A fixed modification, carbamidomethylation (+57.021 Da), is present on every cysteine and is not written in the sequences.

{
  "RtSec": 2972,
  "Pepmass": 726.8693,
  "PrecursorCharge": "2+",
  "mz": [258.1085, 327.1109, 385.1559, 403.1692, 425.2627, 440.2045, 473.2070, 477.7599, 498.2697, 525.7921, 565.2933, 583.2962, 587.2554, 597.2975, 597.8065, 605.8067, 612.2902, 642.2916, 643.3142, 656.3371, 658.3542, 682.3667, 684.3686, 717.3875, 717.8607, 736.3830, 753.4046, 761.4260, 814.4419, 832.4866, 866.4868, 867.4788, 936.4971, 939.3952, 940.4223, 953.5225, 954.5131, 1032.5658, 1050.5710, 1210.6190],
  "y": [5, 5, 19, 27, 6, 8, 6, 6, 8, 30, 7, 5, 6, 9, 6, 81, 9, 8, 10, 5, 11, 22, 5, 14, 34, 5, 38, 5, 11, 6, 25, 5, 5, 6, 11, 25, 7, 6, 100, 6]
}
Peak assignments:
y3: 425.26
y5: 682.37
y6: 753.40
y7: 866.49
y8: 953.52
y9: 1050.57
y9^2: 525.79
y10: 1210.62
y10^2: 605.81
b3: 403.17
b5: 587.26
y6-NH3: 736.38
y8-NH3: 936.50
y9-H2O: 1032.57
y10-NH3^2: 597.30
b3-H2O: 385.16
precursor-H2O^2: 717.86
internal-QE: 258.11
Shortlist:
1. EICPSLAQEHLR	99%
PTMs: only the fixed ones; Error: +3.4 ppm; Matched intensity: 73%; Cleavages seen: 7 of 11; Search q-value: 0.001; Order not shown by the fragments: E1-I2, Q8-E9, H10-R12

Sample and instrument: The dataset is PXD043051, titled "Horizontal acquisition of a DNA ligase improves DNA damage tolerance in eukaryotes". The biological material was derived from Adineta vaga. Proteolytic enzyme: trypsin. The instrument was timsTOF Pro.